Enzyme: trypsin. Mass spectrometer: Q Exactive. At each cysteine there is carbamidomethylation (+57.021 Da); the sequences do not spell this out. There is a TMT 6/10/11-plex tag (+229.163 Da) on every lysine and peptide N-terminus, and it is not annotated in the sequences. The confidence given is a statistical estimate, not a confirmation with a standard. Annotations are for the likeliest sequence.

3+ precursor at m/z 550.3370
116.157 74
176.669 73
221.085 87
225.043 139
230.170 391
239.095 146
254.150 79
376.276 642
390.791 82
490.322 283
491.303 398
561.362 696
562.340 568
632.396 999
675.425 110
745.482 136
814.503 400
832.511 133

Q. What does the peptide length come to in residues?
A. A total of 12 residues.

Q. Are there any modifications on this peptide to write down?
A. None.

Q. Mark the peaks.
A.
| m/z | ion |
|---|---|
| 230.17 | whole tag |
| 376.28 | y1 |
| 490.32 | b2 |
| 491.30 | y2 |
| 561.36 | b3 |
| 562.34 | y3 |
| 632.40 | b4 |
| 675.43 | y4 |
| 745.48 | b5 |
| 814.50 | b6-H2O |
| 832.51 | b6 |

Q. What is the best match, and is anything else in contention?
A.
* FLAALSAALADK	0.99

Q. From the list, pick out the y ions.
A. y1, y2, y3 and y4.

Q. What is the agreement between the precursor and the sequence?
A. Expected m/z 550.3395; deviation -4.5 ppm.

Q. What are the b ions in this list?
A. b2, b3, b4, b5 and b6.